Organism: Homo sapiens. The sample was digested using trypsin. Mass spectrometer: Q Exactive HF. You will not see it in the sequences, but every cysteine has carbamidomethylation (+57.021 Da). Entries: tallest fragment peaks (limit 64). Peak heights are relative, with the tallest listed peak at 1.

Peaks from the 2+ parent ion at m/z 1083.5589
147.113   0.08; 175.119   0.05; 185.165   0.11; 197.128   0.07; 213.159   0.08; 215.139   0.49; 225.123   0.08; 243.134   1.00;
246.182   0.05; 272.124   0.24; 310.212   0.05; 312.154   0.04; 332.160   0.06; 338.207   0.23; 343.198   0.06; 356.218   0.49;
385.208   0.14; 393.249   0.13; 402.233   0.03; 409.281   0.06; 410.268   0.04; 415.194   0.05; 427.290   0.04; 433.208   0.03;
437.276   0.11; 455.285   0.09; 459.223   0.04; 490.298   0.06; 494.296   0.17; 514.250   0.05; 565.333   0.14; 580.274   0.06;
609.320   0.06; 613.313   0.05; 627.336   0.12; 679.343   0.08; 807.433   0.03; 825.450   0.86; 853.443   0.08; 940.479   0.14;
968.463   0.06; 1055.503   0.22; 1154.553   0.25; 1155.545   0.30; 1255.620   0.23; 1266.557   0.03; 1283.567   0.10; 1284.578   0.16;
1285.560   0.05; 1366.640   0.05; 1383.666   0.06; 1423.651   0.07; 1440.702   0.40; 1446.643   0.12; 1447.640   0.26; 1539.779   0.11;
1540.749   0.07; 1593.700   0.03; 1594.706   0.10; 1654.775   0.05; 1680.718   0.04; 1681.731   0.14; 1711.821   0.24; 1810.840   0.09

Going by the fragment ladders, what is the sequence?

Taking the precursor at m/z 1083.5589 with its charge of 2+, we get a neutral mass of 2165.103 Da.

With water plus a proton (19.018) as the starting point, the y ladder from the C-terminus reads:
y1 147.113: +128.095 = K
y2 246.182: +99.069 = V
y3 393.249: +147.067 = F
y4 494.296: +101.047 = T
y5 565.333: +71.037 = A
y7 825.450: +260.117 = a gap (could be L/I + M(+15.99), or P + Y, in either order)
y8 940.479: +115.029 = D
y9 1055.503: +115.024 = D
y11 1255.620: +200.117 = a gap (could be L/I + S, or T + V, in either order)
y12 1383.666: +128.046 = Q
y13 1440.702: +57.036 = G
y14 1539.779: +99.077 = V
y16 1711.821: +172.042 = a gap (could be D + G, in either order)
Step from the final y ion to the whole peptide (MH+): 454.29 = a gap that this step does not resolve

b series, read from the N-terminus, beginning at a proton (1.007):
b2 243.134: +242.127 = a gap (could be E + L/I, or K + N, in either order)
b3 356.218: +113.084 = L/I
b4 455.285: +99.067 = V
b6 627.336: +172.051 = a gap (could be D + G, in either order)

Reading, N- to C-terminus: <gap 242.127>LV<gap 172.051>VGQ<gap 200.117>DD<gap 260.117>ATFVK (unresolved stretches are given as masses). Mass does not tell L from I, so L stands for either.

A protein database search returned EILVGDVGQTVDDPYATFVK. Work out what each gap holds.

Gap 242.127 -> EI (242.127)
Gap 172.051 -> GD (172.048)
Gap 200.117 -> TV (200.116)
Gap 260.117 -> PY (260.116)
Whole peptide: calculated 2165.089 Da, measured 2165.103.

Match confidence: secure, 99%
Fragment annotation:
147.113  y1
185.165  internal-LV-CO
213.159  internal-LV
215.139  a2
225.123  b2-H2O
243.134  b2
246.182  y2
272.124  internal-VGD
332.160  internal-PYA
338.207  b3-H2O
356.218  b3
385.208  internal-LVGD
393.249  y3
427.290  a4
433.208  internal-PYAT
437.276  b4-H2O
455.285  b4
494.296  y4
565.333  y5
580.274  internal-PYATF
609.320  b6-H2O
627.336  b6
679.343  internal-PYATFV
807.433  y7-H2O
825.450  y7
940.479  y8
1055.503  y9
1255.620  y11
1366.640  y12-NH3
1383.666  y12
1440.702  y13
1539.779  y14
1654.775  y15
1711.821  y16